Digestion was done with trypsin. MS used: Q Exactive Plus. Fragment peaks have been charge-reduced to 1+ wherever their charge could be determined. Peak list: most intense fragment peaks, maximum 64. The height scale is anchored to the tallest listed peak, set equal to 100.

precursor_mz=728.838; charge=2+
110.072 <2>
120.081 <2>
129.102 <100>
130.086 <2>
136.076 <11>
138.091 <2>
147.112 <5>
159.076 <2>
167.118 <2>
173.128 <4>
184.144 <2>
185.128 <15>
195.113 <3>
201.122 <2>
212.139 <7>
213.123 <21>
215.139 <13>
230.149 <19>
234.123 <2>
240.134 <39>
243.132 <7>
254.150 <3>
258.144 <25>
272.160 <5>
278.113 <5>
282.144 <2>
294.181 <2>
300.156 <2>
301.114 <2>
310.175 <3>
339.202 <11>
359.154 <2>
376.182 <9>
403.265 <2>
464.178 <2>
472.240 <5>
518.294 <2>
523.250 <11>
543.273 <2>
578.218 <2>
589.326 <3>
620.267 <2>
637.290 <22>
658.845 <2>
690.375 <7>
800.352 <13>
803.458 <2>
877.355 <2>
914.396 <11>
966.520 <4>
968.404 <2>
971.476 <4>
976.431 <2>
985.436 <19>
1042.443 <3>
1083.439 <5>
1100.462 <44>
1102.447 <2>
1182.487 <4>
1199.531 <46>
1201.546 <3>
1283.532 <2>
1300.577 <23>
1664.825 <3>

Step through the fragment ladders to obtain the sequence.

For the precursor at m/z 728.838 in charge state 2+, the neutral mass is 1455.661 Da.

y series, read from the C-terminus, starting from water plus a proton (19.018):
y1 147.112: +128.094 = K
y3 376.182: +229.070 = a gap that fits D + N (order open)
y4 523.250: +147.068 = F
y5 637.290: +114.040 = N
y6 800.352: +163.062 = Y
y7 914.396: +114.044 = N
y8 985.436: +71.040 = A
y9 1100.462: +115.026 = D
y10 1199.531: +99.069 = V
y11 1300.577: +101.046 = T
Intact peptide (MH+) less the final y ion: 156.09 = V with the terminal +57.02

Series: b; read from: N-terminus; start: a proton (1.007):
b2 258.144: +257.137 = a gap that fits E + K, or R + T (order open)
b4 472.240: +214.096 = a gap that fits D + V (order open)
b5 543.273: +71.033 = A

So far the sequence reads [Carbamidomethyl]-VTVDANYNF(229.070 Da)K, with masses in place of the unread parts.

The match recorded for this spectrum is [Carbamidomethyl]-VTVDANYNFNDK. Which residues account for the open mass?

Gap 229.070 -> ND (229.070)
The whole peptide comes to 1455.663 Da, against 1455.661 measured.

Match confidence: high, 85%
Peak annotations: y1+ 147.112, y3+ 376.182, y4+ 523.250, y5+ 637.290, y6+ 800.352, y7+ 914.396, y8+ 985.436, y9+ 1100.462, y10+ 1199.531, y11+ 1300.577, b2+ 258.144, b4+ 472.240, b5+ 543.273, y1-NH3+ 130.086, y3-NH3+ 359.154, y5-NH3+ 620.267, y8-NH3+ 968.404, y9-NH3+ 1083.439, b2-H2O+ 240.134, b3-H2O+ 339.202, a1+ 129.102, a2+ 230.149, int TV-CO 173.128, int TV 201.122, int NY 278.113, int DAN 301.114, int DANY 464.178, immonium F 120.081, immonium Y 136.076